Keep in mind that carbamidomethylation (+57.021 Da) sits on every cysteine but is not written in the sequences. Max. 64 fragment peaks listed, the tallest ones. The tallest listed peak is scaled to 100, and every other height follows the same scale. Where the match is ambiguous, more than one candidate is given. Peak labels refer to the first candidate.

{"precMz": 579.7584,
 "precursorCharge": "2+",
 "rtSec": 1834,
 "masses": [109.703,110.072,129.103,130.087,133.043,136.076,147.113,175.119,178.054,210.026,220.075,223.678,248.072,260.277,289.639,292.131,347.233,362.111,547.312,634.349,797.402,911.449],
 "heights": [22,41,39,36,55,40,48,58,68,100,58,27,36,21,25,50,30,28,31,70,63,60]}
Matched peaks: y1-H2O (129.103) | y1-NH3 (130.087) | a1 (133.043) | Y immonium (136.076) | y1 (147.113) | a2 (220.075) | b2 (248.072) | y3 (347.233) | b3 (362.111) | y5 (547.312) | y6 (634.349) | y7 (797.402) | y8 (911.449)
Suggested sequence: CSNYSAESLK
Confidence in the match: 0.99
Chemical formula: C47H75N13O19S
Mass error: -0.0 ppm
Explained intensity: 59%
Stretches of unproven order: C1-S2, A6-E7, S8-L9

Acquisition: Protein cleavage by trypsin. Spectra from Q Exactive, fragmentation method HCD.